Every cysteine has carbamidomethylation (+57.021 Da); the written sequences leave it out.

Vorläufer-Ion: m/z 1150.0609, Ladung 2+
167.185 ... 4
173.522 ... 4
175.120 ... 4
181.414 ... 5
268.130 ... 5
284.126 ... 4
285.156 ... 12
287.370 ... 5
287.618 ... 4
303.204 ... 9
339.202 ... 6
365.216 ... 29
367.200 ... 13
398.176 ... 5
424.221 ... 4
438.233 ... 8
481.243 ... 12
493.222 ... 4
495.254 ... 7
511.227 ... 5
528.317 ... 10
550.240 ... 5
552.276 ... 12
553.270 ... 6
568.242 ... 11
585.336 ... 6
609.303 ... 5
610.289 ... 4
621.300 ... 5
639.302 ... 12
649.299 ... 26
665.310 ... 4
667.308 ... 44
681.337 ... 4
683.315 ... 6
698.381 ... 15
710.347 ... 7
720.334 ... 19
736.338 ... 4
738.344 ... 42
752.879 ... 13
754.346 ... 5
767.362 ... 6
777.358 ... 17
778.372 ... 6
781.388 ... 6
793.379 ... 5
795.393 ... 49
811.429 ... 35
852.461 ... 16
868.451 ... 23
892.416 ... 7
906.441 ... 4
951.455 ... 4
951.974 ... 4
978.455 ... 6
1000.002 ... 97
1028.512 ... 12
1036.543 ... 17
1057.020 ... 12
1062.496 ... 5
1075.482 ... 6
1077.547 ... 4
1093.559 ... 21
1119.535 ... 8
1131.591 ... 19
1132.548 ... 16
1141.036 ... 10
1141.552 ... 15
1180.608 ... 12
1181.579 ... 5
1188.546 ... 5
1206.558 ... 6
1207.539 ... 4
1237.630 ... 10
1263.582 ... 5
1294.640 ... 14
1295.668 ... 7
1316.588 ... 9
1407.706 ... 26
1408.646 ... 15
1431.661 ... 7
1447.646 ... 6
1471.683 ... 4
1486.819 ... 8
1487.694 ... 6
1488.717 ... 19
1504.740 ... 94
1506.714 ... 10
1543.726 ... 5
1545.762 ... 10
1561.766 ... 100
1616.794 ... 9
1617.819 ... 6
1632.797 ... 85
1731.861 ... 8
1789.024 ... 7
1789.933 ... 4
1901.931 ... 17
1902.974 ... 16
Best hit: GEGGPP(ox)GVAGPP(ox)GGSGPAGP(ox)P(ox)GPQGVK
Confidence: fair, 70%
Also possible: another sequence or form (speculative, 30%)
Peaks accounted for: 268.130 int(GPP(ox)); 284.126 int(GP(ox)P(ox)); 285.156 int(QGV); 303.204 y3; 367.200 int(PP(ox)GV); 438.233 int(PP(ox)GVA); 528.317 y5; 552.276 int(P(ox)GPQGV); 568.242 b7; 585.336 y6; 639.302 y15-NH3++; 649.299 b8-H2O; 667.308 b8; 698.381 y7; 710.347 a9; 720.334 b9-H2O; 738.344 b9; 752.879 y17++; 777.358 b10-H2O; 781.388 y18++; 811.429 y8; 868.451 y9; 892.416 b11; 951.455 y22++; 1000.002 y23++; 1028.512 y24++; 1036.543 y11; 1057.020 y25++; 1062.496 b13; 1093.559 y12; 1141.036 prec-H2O++; 1141.552 prec-NH3++; 1180.608 y13; 1188.546 b15-H2O; 1206.558 b15; 1237.630 y14; 1263.582 b16; 1294.640 y15; 1407.706 y16; 1431.661 b18; 1487.694 y17-NH3; 1504.740 y17; 1543.726 y18-H2O; 1561.766 y18; 1632.797 y19; 1731.861 y20; 1901.931 y22

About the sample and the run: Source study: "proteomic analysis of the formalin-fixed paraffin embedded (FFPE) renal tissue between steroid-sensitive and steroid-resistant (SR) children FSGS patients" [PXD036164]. The material is from Homo sapiens. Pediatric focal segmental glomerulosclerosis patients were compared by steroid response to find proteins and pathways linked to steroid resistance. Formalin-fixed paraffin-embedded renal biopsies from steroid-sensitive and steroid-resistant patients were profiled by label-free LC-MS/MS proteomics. Sample details: material: kidney biopsy, formalin-fixed paraffin-embedded; clinical group: focal segmental glomerulosclerosis (children). The peptides come from proteins digested with trypsin. Spectra from Q Exactive HF, fragmentation method HCD.